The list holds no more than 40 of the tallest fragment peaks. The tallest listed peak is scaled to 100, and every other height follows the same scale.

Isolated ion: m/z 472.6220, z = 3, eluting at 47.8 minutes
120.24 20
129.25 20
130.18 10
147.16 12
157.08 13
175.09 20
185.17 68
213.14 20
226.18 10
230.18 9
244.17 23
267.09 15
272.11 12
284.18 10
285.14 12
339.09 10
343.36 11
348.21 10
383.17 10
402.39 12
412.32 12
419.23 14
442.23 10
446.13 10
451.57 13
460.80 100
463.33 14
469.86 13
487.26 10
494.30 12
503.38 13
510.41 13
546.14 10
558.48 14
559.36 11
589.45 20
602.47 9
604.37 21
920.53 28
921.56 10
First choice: IVLAVPAGHALAQR - very high, 99%
Mods: none
Elemental formula: C64H110N20O16
Precursor mass error: +2.3 ppm
Matched intensity: 55%
Bonds covered: 9 of 13
Assignments:
157.08 → y1-H2O
175.09 → y1
185.17 → a2
213.14 → b2
244.17 → y4 2+
285.14 → y2-H2O
348.21 → y6 2+
412.32 → y8 2+
460.80 → y9 2+
487.26 → y4
510.41 → y10 2+
546.14 → y11 2+
558.48 → y5
602.47 → y12 2+
920.53 → y9
921.56 → y9 isotope

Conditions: The sample material stems from Methylorubrum extorquens PA1. The sample: strain: PA1; material: bacterial cells. Cleavage enzyme: trypsin. Instrument = Orbitrap Fusion; fragmentation = HCD. Expect fragment mass errors of up to 0.5 m/z.